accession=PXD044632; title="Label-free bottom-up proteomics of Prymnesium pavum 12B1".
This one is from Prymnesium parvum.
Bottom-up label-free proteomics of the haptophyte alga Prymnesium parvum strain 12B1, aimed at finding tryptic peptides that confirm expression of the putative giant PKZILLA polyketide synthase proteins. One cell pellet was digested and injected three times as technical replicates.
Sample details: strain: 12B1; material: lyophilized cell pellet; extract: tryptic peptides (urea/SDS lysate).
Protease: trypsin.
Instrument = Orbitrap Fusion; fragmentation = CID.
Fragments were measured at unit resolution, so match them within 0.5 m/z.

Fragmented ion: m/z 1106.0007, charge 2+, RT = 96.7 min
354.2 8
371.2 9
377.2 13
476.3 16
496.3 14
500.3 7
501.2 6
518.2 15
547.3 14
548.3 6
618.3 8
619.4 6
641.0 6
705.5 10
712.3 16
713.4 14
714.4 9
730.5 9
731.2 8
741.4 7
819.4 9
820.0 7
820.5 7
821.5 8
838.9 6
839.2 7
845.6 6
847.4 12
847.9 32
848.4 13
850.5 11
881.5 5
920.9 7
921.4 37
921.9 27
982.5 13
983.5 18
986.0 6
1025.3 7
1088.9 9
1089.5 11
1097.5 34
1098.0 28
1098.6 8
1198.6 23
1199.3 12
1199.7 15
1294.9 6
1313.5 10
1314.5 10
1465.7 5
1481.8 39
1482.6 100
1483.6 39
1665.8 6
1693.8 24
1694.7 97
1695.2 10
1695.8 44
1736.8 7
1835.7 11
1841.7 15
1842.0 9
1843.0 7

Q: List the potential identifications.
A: QLEFPDPADTDYNSAAVMAR [secure, 99%]

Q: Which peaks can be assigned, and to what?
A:
- b3-NH3+, 354.2
- b3+, 371.2
- y3+, 377.2
- y4+, 476.3
- b4-H2O+, 500.3
- b4+, 518.2
- y5+, 547.3
- y5+ isotope, 548.3
- y6+, 618.3
- y7+, 705.5
- b6-H2O+, 712.3
- b6+, 730.5
- y14++, 741.4
- y8+, 819.4
- y16++, 847.4
- b8-NH3+, 881.5
- y17++, 921.4
- y9+, 982.5
- y10+, 1097.5
- y11+, 1198.6
- y12+, 1313.5
- y12+ isotope, 1314.5
- y14+, 1481.8
- y16+, 1693.8

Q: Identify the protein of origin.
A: Transketolase-like pyrimidine-binding domain-containing protein (AB1Y20_007829, A0AB34ISY3), residues 412 to 431.

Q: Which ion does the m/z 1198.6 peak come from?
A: The signal at m/z 1198.6 is annotated y11+: the last 11 residues (TDYNSAAVMAR), charge 1+.